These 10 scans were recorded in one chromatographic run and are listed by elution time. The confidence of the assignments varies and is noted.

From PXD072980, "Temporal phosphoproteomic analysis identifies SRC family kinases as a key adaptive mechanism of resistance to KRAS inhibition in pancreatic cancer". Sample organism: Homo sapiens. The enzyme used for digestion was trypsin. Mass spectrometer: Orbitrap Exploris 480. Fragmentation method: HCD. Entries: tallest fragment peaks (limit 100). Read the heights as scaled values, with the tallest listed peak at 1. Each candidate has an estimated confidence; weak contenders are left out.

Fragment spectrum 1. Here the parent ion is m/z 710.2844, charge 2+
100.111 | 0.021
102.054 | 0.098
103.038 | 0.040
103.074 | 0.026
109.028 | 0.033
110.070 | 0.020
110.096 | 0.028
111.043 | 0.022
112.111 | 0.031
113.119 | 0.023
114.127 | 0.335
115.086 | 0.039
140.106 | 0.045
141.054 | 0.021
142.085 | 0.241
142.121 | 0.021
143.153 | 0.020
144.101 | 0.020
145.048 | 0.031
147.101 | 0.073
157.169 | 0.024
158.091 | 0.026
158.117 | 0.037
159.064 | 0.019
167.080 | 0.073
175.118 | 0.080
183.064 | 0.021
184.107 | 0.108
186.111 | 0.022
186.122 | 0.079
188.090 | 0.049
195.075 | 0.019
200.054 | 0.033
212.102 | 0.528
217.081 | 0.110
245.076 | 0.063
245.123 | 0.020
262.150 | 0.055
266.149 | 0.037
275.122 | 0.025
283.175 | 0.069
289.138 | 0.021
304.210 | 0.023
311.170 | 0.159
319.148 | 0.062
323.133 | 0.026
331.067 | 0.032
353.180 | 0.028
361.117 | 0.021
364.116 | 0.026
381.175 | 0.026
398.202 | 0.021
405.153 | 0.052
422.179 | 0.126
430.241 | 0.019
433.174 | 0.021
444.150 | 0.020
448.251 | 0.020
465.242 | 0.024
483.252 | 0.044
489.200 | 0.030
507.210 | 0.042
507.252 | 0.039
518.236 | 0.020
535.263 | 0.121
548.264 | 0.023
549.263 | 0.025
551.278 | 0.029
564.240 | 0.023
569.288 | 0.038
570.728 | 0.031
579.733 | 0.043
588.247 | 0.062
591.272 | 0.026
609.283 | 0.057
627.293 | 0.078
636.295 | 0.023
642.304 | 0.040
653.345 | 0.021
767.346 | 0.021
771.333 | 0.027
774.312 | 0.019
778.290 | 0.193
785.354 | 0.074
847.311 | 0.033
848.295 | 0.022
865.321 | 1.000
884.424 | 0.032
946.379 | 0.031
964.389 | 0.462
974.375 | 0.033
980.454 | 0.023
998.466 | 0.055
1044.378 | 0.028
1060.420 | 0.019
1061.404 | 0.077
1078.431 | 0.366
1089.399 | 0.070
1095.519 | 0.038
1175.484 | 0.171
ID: [TMTpro]-DDY[Phospho]ST[Phospho]AQR
Confidence in the match: tentative
Lower-ranked matches: [TMTpro]-DDY[Phospho]S[Phospho]TAQR - doubtful
Annotated peaks for the leading candidate: 865.321 b4; 778.290 b3; 535.263 b2; 175.118 y1; 847.311 b4-H2O; 158.091 y1-NH3

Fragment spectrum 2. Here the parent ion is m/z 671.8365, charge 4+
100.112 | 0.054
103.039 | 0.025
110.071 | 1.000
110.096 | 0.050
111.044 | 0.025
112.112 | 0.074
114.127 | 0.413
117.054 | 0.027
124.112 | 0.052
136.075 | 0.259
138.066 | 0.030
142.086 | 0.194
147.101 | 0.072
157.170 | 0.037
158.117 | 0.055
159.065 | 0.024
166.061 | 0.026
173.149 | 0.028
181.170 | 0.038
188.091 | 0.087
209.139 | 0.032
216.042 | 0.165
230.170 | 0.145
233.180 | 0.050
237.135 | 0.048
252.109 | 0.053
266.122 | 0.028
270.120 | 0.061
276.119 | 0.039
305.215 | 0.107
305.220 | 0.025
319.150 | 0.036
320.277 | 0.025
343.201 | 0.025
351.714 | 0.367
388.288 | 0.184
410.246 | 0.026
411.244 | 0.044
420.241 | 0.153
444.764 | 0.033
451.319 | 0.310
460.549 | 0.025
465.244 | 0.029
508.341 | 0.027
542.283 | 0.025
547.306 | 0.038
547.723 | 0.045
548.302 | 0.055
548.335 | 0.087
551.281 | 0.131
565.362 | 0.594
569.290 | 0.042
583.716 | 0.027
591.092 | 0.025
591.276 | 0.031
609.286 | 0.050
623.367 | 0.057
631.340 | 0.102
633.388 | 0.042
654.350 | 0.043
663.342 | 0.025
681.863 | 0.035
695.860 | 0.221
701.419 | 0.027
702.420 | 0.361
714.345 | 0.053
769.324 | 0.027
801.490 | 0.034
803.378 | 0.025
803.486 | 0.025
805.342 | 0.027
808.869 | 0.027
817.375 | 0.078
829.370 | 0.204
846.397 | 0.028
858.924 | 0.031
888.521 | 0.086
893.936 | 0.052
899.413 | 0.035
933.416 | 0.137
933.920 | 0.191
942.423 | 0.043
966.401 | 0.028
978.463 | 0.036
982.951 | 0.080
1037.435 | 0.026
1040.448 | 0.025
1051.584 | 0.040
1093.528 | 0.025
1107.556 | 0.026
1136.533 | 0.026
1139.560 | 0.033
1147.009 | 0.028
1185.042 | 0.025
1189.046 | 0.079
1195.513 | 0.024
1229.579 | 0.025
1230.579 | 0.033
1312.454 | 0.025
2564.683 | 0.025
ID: [TMTpro]-DMYDK[TMTpro]EY[Phospho]YSVHNK[TMTpro]
Confidence in the match: confident
Lower-ranked matches: none
Calculated monoisotopic mass: 2683.3175 Da | Species: Homo sapiens
Annotated peaks: 110.071 H immonium; 565.362 y2; 351.714 y3++; 702.420 y3; 451.319 y1; 136.075 Y immonium; 695.860 b6++; 829.370 b4; 933.920 b9-H2O++ isotope; 216.042 Y(ph) immonium; 420.241 b1; 933.416 b9-H2O++; 551.281 b2; 305.215 whole tag; 631.340 b5++; 548.335 y2-NH3; 888.521 y5; 982.951 b10-H2O++; 817.375 b7++; 714.345 b3; 252.109 HN internal; 237.135 VH internal; 942.423 b9++; 1051.584 y6; 801.490 y4; 444.764 y5++; 209.139 VH-CO internal; 808.869 b7-NH3++; 343.201 y3-NH3++

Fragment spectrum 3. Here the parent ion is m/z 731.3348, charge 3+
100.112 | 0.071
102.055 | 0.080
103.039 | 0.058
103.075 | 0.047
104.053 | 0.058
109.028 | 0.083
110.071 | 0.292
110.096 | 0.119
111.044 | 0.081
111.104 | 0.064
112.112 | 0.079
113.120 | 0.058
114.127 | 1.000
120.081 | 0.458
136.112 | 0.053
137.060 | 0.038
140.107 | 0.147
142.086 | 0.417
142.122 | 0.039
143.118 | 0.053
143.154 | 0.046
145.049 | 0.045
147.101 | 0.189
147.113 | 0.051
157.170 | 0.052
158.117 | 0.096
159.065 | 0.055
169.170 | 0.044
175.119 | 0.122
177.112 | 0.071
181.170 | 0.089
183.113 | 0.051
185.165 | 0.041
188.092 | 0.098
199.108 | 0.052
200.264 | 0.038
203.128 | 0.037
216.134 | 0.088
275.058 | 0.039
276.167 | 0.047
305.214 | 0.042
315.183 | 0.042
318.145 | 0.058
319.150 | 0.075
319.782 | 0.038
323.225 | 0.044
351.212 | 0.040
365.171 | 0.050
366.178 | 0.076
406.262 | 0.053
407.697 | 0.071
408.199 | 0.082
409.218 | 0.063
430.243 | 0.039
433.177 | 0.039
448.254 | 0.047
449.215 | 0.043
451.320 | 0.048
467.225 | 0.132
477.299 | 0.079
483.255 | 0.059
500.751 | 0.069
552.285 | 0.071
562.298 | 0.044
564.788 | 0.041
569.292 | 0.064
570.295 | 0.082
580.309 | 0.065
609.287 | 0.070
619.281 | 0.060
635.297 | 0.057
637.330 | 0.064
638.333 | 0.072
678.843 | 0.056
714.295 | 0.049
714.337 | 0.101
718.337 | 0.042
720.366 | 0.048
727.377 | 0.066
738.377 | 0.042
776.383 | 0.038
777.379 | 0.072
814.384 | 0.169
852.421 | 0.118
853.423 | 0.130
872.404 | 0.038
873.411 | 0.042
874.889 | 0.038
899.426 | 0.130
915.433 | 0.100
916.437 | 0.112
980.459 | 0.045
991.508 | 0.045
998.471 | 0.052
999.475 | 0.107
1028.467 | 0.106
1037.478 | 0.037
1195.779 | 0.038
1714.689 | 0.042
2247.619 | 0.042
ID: [TMTpro]-TAC[Carbamidomethyl]TNFM[Oxidation]MTPY[Phospho]VVTR
Confidence in the match: leaning
Lower-ranked matches: [TMTpro]-TAC[Carbamidomethyl]TNFMM[Oxidation]TPY[Phospho]VVTR - doubtful
Species: Homo sapiens
Annotated peaks for the leading candidate: 120.081 F immonium; 814.384 y6; 175.119 y1; 852.421 b5; 916.437 y7 isotope; 1028.467 y8-H2O; 915.433 y7; 477.299 b2; 407.697 y6++; 637.330 b3; 104.053 M immonium; 406.262 b1; 720.366 b4-H2O; 276.167 y2; 449.215 y7-H2O++; 305.214 whole tag; 738.377 b4

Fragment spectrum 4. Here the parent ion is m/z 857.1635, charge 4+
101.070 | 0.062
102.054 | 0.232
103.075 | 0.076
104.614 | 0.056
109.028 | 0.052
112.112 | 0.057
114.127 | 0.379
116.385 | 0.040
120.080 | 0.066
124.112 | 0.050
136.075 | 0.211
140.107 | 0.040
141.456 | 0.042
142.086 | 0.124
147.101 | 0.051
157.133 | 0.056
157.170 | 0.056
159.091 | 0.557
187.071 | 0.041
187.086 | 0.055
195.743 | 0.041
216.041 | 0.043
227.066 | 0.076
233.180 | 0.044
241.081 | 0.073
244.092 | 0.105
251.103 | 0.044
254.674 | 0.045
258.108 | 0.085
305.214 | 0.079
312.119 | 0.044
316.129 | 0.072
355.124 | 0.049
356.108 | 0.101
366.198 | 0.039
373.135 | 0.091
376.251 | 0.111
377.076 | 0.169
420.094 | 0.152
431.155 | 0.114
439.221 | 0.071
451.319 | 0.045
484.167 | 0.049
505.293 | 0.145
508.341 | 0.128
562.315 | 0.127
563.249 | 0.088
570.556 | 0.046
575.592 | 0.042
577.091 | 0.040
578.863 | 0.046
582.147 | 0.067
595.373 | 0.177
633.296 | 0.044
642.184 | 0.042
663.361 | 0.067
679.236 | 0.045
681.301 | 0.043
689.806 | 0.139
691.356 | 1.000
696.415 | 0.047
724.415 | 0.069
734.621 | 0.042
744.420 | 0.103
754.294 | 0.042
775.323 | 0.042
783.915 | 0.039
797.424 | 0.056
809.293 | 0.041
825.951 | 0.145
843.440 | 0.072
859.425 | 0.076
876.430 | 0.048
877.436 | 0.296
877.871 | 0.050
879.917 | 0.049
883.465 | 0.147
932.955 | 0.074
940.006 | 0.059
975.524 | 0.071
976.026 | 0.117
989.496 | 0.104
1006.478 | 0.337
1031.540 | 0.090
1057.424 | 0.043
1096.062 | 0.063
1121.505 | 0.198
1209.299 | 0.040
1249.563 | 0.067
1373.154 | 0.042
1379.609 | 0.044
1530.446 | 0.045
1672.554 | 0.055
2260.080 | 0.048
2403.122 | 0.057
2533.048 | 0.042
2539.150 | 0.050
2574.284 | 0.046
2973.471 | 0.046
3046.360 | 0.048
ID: [TMTpro]-AEGEWEDQEALDYFS[Phospho]DK[TMTpro]ESGK[TMTpro]
Confidence in the match: confident
Lower-ranked matches: none
Calculated monoisotopic mass: 3424.6170 Da | Species: Homo sapiens
Annotated peaks: 691.356 b4; 159.091 W immonium; 1006.478 b6; 877.436 b5; 102.054 E immonium; 136.075 Y immonium; 1121.505 b7; 595.373 y3; 883.465 y10-H3PO4++; 825.951 y9-H3PO4++; 505.293 b2; 508.341 y2; 562.315 b3; 976.026 y12-H3PO4++ isotope; 431.155 WED internal; 376.251 b1; 244.092 DQ internal; 744.420 y8-H3PO4++; 373.135 EDQ internal; 258.108 QE internal; 305.214 whole tag; 859.425 b5-H2O; 316.129 EW internal; 975.524 y12-H3PO4++; 724.415 y4; 663.361 a4; 1249.563 b8; 120.080 F immonium; 101.070 Q immonium; 940.006 y11-H3PO4++; 2403.122 y15-NH3; 355.124 EDQ-H2O internal; 578.863 y5++; 451.319 y1; 254.674 y2++; 187.071 EG internal

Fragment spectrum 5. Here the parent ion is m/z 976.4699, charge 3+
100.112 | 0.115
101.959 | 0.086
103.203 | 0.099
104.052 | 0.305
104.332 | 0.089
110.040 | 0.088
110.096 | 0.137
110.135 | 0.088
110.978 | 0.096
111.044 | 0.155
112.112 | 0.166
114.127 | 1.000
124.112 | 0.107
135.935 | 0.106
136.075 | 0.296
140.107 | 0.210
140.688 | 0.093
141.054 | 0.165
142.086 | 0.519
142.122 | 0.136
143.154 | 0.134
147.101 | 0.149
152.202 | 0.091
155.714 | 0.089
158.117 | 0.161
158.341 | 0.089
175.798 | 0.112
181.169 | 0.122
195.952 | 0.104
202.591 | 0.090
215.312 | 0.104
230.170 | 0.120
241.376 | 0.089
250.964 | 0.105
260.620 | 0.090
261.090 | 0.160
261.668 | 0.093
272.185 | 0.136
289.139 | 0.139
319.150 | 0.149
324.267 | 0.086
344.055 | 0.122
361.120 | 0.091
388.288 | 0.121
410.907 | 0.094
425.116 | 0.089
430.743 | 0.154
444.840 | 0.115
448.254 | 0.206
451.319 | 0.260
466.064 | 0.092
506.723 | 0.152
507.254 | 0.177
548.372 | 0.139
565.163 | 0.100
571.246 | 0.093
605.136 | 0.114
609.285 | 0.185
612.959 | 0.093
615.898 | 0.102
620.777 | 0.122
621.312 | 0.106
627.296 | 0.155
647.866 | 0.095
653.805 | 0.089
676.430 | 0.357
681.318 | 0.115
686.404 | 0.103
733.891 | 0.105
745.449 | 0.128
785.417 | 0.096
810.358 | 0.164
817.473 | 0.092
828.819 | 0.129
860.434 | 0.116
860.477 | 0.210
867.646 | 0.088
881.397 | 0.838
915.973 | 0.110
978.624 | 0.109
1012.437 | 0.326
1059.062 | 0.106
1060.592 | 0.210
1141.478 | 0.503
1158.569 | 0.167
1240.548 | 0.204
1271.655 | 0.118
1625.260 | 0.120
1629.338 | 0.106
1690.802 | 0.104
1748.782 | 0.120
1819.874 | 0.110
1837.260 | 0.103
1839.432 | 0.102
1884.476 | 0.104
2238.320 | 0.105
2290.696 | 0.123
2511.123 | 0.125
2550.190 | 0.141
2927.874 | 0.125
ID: [TMTpro]-EC[Carbamidomethyl]SEAMEVETSVISIDS[Phospho]PQK[TMTpro]
Confidence in the match: confident
Lower-ranked matches: none
Calculated monoisotopic mass: 2926.3838 Da | Species: Homo sapiens
Annotated peaks: 881.397 b5; 1141.478 b7; 676.430 y3; 1012.437 b6; 104.052 M immonium; 451.319 y1; 860.477 y5-H3PO4; 1060.592 y7-H3PO4; 1240.548 b8; 1158.569 y7; 810.358 b4; 430.743 y5-H3PO4++; 745.449 y4-H3PO4; 1271.655 y8; 681.318 b3

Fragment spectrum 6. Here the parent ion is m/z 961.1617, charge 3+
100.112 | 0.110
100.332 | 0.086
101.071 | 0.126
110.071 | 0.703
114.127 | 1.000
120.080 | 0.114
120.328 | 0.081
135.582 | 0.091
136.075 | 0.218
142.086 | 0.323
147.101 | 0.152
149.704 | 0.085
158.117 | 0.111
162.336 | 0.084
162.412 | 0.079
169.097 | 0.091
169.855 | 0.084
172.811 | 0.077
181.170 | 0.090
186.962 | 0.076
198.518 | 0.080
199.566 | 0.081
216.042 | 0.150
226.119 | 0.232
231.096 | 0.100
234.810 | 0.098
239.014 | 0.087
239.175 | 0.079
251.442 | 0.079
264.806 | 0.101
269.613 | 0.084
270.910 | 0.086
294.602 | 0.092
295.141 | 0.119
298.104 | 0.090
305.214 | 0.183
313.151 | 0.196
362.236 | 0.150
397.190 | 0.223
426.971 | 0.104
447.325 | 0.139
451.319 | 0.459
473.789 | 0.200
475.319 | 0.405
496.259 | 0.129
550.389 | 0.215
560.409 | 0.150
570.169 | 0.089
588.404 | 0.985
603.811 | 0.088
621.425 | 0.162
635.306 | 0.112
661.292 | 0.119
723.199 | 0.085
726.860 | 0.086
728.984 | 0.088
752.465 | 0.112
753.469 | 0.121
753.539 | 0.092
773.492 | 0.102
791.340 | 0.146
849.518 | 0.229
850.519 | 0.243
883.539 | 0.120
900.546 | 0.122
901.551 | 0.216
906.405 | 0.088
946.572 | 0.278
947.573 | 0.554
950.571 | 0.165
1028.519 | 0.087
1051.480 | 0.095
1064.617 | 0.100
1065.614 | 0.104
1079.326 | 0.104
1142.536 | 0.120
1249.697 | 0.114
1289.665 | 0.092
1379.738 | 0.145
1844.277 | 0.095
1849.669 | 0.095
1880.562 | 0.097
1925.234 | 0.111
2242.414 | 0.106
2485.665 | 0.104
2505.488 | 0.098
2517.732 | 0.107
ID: [TMTpro]-GLLPSQY[Phospho]GQEVYDTPPMAVK[TMTpro]
Confidence in the match: leaning
Lower-ranked matches: [TMTpro]-GLLPSQYGQEVYDT[Phospho]PPMAVK[TMTpro] - doubtful; [TMTpro]-GLLPSQYGQEVY[Phospho]DTPPMAVK[TMTpro] - doubtful
Species: Homo sapiens
Annotated peaks for the leading candidate: 588.404 b3; 451.319 y1; 475.319 b2; 946.572 y6; 850.519 y5 isotope; 849.518 y5; 397.190 PPMA internal; 136.075 Y immonium; 550.389 y2; 473.789 y6++; 313.151 PSQ internal; 305.214 whole tag; 621.425 y3; 560.409 a3; 362.236 b1; 216.042 Y(ph) immonium; 447.325 a2; 496.259 PPMAV internal; 101.071 Q immonium; 900.546 b6; 295.141 PSQ-H2O internal; 752.465 y4

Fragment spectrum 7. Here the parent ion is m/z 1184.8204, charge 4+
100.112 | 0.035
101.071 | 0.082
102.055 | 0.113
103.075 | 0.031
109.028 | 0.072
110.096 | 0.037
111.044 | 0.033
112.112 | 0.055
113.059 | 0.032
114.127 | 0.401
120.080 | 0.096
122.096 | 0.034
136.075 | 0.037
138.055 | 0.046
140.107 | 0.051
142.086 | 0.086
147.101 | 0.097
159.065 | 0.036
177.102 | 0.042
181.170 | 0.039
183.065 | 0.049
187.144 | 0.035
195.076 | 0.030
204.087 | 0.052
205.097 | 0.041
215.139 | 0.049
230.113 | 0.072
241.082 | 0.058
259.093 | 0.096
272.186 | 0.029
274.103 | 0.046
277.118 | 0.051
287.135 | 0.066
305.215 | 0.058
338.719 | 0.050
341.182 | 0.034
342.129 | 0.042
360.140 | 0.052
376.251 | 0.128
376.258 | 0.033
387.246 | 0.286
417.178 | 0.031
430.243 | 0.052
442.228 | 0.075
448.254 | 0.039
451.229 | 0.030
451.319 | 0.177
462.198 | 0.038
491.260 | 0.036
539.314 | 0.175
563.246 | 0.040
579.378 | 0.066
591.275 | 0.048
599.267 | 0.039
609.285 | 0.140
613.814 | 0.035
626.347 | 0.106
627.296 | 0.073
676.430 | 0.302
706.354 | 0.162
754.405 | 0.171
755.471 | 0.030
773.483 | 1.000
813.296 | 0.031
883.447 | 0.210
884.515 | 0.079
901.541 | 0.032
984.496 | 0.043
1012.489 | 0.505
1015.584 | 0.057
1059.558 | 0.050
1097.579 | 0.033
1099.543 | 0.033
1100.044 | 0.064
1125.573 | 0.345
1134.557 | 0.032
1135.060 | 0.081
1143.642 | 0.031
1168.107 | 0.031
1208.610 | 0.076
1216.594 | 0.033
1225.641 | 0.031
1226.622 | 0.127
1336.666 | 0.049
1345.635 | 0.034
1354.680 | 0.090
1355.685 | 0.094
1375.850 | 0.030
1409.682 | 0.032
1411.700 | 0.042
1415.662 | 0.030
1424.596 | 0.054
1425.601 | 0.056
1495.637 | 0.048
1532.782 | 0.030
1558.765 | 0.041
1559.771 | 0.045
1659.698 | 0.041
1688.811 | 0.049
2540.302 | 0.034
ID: [TMTpro]-FLSTY[Phospho]DGAETLC[Carbamidomethyl]LEDIYTENVLEVWADVGM[Oxidation]AGPPQK[TMTpro]
Confidence in the match: tentative
Lower-ranked matches: none
Annotated peaks: 773.483 y4; 676.430 y3; 387.246 y4++; 451.319 y1; 102.055 E immonium; 120.080 F immonium; 101.071 Q immonium; 884.515 y6-NH3; 579.378 y2; 305.215 whole tag; 338.719 y3++; 1559.771 y12-NH3; 136.075 Y immonium; 901.541 y6; 755.471 y4-H2O

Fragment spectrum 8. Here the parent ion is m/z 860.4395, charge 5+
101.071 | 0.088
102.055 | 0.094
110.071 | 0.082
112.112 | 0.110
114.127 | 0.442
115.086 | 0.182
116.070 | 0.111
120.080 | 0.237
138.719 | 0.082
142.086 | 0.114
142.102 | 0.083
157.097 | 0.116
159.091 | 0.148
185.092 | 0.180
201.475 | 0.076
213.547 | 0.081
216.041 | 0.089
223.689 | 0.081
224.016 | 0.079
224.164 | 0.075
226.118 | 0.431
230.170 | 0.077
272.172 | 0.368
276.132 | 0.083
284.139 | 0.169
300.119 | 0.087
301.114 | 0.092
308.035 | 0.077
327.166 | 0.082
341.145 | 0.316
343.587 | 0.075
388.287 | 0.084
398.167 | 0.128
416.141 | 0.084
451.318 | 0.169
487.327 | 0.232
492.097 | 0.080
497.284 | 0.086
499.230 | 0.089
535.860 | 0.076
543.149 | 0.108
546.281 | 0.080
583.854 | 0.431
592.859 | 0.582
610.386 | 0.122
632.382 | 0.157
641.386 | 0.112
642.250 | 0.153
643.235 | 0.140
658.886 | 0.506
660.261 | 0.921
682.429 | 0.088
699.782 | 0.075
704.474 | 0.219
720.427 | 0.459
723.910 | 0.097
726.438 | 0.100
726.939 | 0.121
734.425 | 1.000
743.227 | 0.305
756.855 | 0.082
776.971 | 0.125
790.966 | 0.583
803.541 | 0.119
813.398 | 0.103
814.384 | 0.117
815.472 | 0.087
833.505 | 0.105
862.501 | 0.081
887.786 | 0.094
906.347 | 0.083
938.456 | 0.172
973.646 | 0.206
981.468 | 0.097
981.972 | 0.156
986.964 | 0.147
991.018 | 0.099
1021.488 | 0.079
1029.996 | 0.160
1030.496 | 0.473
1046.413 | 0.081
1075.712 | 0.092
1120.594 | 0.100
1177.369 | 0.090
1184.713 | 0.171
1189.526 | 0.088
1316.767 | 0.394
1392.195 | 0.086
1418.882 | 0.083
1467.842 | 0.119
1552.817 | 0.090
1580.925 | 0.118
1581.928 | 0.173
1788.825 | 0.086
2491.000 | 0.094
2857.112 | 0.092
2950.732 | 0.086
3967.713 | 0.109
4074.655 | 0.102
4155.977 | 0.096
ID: [TMTpro]-K[TMTpro]SVSSSPWLPQDGFDPSDY[Phospho]AEPMDAVVK[TMTpro]PR
Confidence in the match: fairly confident
Lower-ranked matches: none
Calculated monoisotopic mass: 4297.1588 Da | Species: Homo sapiens
Annotated peaks: 734.425 b8++; 660.261 PQDGFD internal; 790.966 b9++; 592.859 b6++; 658.886 y9++; 583.854 b6-H2O++; 1316.767 y9; 272.172 y2; 341.145 PQD internal; 743.227 PSDY[Phospho]AE internal; 120.080 F immonium; 487.327 y6++; 704.474 y3; 973.646 y6; 1581.928 b9 isotope; 1184.713 b6; 1029.996 y15++; 632.382 b7-H2O++; 981.972 y14++ isotope; 159.091 W immonium; 398.167 PQDG internal; 1467.842 b8; 803.541 y4; 1580.925 b9; 641.386 b7++; 543.149 PSDY[Phospho] internal; 1120.594 b15++; 981.468 y14++; 102.055 E immonium; 301.114 QDG internal; 216.041 Y(ph) immonium; 101.071 Q immonium; 300.119 DPS internal; 1021.488 y15-NH3++

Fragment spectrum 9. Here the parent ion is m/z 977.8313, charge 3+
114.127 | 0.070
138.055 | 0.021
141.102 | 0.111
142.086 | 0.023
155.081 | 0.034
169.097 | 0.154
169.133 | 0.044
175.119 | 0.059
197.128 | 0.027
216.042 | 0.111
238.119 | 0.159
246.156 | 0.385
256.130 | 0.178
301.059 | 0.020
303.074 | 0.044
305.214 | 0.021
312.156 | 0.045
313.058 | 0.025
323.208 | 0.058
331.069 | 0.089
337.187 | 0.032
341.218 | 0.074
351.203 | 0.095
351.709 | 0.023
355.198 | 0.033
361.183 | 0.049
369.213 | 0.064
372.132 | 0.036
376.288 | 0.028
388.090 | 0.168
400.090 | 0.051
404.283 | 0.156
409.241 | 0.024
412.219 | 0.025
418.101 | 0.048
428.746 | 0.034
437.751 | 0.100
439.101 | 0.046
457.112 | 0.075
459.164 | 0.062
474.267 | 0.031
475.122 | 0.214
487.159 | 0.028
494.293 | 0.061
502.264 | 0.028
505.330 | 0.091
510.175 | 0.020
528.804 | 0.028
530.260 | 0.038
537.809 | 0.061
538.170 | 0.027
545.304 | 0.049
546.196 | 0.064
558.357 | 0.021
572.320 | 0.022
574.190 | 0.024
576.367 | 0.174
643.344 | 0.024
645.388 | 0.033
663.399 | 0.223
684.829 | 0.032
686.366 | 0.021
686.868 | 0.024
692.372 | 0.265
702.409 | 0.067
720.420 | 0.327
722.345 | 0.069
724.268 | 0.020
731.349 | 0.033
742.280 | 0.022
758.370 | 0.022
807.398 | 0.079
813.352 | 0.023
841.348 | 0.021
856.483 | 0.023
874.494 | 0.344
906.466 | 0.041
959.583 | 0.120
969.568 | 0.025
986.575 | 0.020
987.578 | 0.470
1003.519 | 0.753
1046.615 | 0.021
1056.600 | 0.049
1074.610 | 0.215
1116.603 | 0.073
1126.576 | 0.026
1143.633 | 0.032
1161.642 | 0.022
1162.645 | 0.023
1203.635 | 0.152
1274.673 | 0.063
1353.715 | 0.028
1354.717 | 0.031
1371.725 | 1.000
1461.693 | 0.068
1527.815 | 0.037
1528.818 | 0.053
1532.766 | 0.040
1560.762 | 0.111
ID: [TMTpro]-VTASGPGLSSY[Phospho]GVPASLPVDFAIDAR
Confidence in the match: confident
Lower-ranked matches: none
Calculated monoisotopic mass: 2930.4751 Da | Species: Homo sapiens
Annotated peaks: 1371.725 y13; 1003.519 y9; 987.578 b8; 246.156 y2; 874.494 b7; 720.420 b5; 692.372 y6; 663.399 b4; 1074.610 b9; 475.122 SSY[Phospho]G internal; 256.130 PAS internal; 576.367 b3; 388.090 SY[Phospho]G internal; 238.119 PAS-H2O internal; 404.283 b1; 169.097 PA internal; 1203.635 y11; 959.583 a8; 1560.762 b13; 141.102 PA-CO internal; 216.042 Y(ph) immonium; 505.330 b2; 331.069 SY[Phospho] internal; 807.398 y7; 1116.603 y10; 1461.693 b12; 702.409 b5-H2O; 369.213 PASL internal; 1274.673 y12; 175.119 y1; 1528.818 y15 isotope; 400.090 SSY[Phospho]-H2O internal; 545.304 y5; 1056.600 b9-H2O; 361.183 y3; 418.101 SSY[Phospho] internal; 312.156 PVD internal; 169.133 VP-CO internal; 303.074 SY[Phospho]-CO internal; 906.466 y8; 1532.766 a13; 530.260 PVDFA internal; 1527.815 y15; 155.081 GP internal; 645.388 b4-H2O; 355.198 PGLS internal; 1143.633 b10-H2O; 474.267 y4; 1354.717 y13-H2O isotope; 487.159 SY[Phospho]GV internal; 1353.715 y13-H2O; 502.264 y9++; 376.288 a1; 197.128 VP internal; 969.568 b8-H2O; 313.058 SY[Phospho]-H2O internal; 686.868 y13++ isotope; 643.344 PVDFAI internal; 856.483 b7-H2O; 1162.645 b10 isotope; 1161.642 b10; 1046.615 a9; 686.366 y13++; 558.357 b3-H2O; 305.214 whole tag; 301.059 Y[Phospho]G internal

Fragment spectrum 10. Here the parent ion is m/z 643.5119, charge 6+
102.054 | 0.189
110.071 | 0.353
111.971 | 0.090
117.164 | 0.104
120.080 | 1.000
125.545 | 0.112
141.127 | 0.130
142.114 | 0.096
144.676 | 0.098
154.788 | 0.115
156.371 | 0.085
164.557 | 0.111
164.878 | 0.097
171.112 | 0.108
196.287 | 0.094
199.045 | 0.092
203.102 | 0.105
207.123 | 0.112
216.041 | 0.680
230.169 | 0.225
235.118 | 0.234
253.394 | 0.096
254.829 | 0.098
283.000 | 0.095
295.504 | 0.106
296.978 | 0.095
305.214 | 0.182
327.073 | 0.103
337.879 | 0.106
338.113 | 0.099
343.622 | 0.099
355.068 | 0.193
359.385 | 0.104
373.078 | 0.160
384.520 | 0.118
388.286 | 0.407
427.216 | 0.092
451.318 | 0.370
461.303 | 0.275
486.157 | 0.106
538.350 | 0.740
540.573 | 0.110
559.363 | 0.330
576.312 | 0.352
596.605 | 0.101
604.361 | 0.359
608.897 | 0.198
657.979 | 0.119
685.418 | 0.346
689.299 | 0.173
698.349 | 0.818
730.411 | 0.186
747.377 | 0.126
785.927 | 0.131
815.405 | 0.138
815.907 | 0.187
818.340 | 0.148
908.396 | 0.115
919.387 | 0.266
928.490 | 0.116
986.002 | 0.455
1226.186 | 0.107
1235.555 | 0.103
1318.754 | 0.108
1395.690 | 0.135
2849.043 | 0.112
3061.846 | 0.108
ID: [TMTpro]-HGETFTFRDPHLLDPTVEY[Phospho]VK[TMTpro]FSK[TMTpro]
Confidence in the match: fairly confident
Lower-ranked matches: none
Calculated monoisotopic mass: 3855.0218 Da | Species: Homo sapiens
Annotated peaks: 120.080 F immonium; 698.349 b9++; 538.350 y2; 216.041 Y(ph) immonium; 986.002 b14++; 451.318 y1; 110.071 H immonium; 576.312 PHLLD internal; 685.418 y3; 559.363 y4++; 608.897 y5++; 102.054 E immonium; 815.907 b11++ isotope; 730.411 y6++; 305.214 whole tag; 815.405 b11++; 1395.690 b9; 785.927 y7-H2O++; 928.490 b13++; 427.216 LDPT internal